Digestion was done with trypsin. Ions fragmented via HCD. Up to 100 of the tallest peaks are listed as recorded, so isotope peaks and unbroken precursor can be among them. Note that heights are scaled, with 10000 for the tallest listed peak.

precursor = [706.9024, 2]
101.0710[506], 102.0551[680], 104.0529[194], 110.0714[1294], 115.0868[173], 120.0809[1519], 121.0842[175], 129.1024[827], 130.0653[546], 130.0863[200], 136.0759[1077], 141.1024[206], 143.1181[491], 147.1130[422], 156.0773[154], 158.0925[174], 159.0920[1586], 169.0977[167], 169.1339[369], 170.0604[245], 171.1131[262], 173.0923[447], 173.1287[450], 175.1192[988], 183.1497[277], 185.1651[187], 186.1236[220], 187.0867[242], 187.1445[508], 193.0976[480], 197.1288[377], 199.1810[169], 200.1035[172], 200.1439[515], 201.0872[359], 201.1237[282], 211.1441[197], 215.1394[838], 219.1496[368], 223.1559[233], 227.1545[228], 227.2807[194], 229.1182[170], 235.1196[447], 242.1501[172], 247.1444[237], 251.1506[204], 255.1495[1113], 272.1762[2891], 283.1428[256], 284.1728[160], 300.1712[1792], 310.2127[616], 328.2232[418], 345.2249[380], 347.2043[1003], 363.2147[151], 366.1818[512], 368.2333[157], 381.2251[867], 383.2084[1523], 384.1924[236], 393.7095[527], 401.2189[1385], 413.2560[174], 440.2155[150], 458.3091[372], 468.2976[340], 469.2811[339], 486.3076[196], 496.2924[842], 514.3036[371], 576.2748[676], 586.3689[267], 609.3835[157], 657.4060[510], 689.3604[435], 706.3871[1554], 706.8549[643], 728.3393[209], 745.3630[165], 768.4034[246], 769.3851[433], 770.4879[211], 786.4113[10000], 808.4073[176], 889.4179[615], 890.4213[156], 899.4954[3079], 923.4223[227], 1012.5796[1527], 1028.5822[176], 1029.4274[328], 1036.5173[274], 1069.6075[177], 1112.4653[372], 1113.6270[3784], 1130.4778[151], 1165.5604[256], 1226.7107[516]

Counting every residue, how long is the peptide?
It contains 13 residues.

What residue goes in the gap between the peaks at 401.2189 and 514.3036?
With a residue mass of 113.0841, leucine or isoleucine (L/I) matches the gap of 113.0847.

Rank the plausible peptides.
{"WLTILPLGGDTAR": 0.99}

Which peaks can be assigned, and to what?
143.1181: internal LG-CO
158.0925: y1-NH3
159.0920: immonium W
171.1131: internal LG
173.0923: internal TA
175.1192: y1
183.1497: internal LP-CO
187.1445: internal LT-CO
197.1288: internal LT-H2O
211.1441: internal LP
215.1394: internal LT
272.1762: a2
300.1712: b2
310.2127: internal LTI-H2O
328.2232: internal LTI
347.2043: y3
383.2084: b3-H2O
393.7095: y8 2+
401.2189: b3
440.2155: internal PLGGD
486.3076: a4
496.2924: b4-H2O
514.3036: b4
576.2748: y6
689.3604: y7
768.4034: y8-H2O
769.3851: y8-NH3
786.4113: y8
899.4954: y9
1012.5796: y10
1113.6270: y11
1226.7107: y12

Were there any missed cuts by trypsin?
There are none.